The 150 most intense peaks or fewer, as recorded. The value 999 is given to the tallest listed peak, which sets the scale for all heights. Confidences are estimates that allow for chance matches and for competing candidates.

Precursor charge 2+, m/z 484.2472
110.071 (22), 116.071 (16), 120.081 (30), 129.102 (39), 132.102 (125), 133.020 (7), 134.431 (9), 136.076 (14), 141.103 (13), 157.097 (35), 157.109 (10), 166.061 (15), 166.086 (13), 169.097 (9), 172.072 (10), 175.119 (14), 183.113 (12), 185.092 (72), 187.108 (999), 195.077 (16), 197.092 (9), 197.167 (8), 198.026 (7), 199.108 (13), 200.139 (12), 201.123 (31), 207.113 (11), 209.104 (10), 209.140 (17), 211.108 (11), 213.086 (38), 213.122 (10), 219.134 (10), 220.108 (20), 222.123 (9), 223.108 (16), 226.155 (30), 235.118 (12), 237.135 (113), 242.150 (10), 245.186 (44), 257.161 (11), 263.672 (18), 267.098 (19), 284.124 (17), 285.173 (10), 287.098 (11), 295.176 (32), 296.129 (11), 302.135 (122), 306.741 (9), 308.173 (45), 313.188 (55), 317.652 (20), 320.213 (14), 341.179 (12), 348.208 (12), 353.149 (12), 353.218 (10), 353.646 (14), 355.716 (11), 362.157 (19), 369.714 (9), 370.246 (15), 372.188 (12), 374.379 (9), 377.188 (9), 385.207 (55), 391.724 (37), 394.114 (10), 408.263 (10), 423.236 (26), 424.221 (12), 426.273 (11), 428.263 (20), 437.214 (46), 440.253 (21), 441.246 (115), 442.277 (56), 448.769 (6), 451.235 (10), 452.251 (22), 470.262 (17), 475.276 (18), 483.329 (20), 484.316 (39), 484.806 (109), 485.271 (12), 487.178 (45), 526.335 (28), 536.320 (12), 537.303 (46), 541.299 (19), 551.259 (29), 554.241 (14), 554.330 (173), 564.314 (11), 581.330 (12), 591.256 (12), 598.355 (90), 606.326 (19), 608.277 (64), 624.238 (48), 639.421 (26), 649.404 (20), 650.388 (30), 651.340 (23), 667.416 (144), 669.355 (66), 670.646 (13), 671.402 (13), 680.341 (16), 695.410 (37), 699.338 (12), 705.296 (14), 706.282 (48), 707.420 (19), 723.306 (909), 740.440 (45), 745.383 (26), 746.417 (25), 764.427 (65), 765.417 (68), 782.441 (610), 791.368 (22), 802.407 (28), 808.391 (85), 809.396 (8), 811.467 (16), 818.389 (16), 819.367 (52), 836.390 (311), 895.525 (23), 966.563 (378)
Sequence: VHAENGDII
Probability: 65%
Lower-ranked matches: VHAENGDLI (prob. 30%)
Interpreted peaks, assuming the first:
110.071 → imm(H)
132.102 → y1
209.140 → a2
237.135 → b2
245.186 → y2
287.098 → internal NGD
296.129 → b6-17^2+
308.173 → b3
353.149 → b7-18^2+
353.646 → b7-17^2+
362.157 → b7^2+
437.214 → b4
551.259 → b5
591.256 → b6-17
608.277 → b6
705.296 → b7-18
706.282 → b7-17
723.306 → b7
808.391 → a8
809.396 → a8 iso1
819.367 → b8-17
836.390 → b8

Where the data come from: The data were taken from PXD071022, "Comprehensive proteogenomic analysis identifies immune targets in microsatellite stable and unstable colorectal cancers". Organism of origin: Homo sapiens. Conditions of this sample: material: primary tumor tissue (colon); clinical group: colorectal adenocarcinoma; extract: HLA class I peptides (W6/32 immunoprecipitation). Was there a digestion step? No, the peptides were measured without protease treatment. The instrument used was Orbitrap Ascend.